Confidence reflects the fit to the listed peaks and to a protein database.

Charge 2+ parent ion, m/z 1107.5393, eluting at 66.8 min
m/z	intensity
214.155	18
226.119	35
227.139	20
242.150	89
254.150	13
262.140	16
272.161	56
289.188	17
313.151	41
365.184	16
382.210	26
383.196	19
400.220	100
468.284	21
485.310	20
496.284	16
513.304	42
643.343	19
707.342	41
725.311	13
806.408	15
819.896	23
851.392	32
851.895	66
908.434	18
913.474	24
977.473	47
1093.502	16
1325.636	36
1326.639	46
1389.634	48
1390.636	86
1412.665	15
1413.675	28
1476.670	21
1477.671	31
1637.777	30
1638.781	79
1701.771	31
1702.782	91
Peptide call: SAIQLPQSPAEDGNVGQM[+15.9949]IDK [90%]
Formula: C92H152N26O35S; Monoisotopic mass: 2213.0634 Da; Error: +0.3 ppm; Share of listed intensity explained: 69%; Bonds covered: 9 of 20; Source protein: AB hydrolase-1 domain-containing protein (KIW84_077015, A0A9D4VZR7); Residues: 72-92; Measured neutral mass: 2213.064 Da
Interpreted peaks:
int(IQ-CO) 214.155
int(PQ) 226.119
int(IQ) 242.150
b3-H2O 254.150
y2 262.140
b3 272.161
int(PQS) 313.151
b4-H2O 382.210
b4-NH3 383.196
b4 400.220
a5 485.310
b5 513.304
y6-CH4SO 643.343
y6 707.342
y7 806.408
y16^2 851.392
y16^2 isotope 851.895
y9-CH4SO 913.474
y9 977.473
y13-CH4SO 1325.636
y13-CH4SO isotope 1326.639
y13 1389.634
y14-CH4SO 1412.665
y14 1476.670
y14 isotope 1477.671
y16-CH4SO 1637.777
y16 1701.771

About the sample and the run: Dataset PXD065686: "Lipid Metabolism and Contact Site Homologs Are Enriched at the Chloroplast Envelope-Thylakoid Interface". This one is from Lathyrus oleraceus. The sample: material: chloroplast membrane fraction; extract: sucrose gradient membrane fraction, in-gel tryptic digest. Digest: trypsin. Note that the instrument was Orbitrap Eclipse.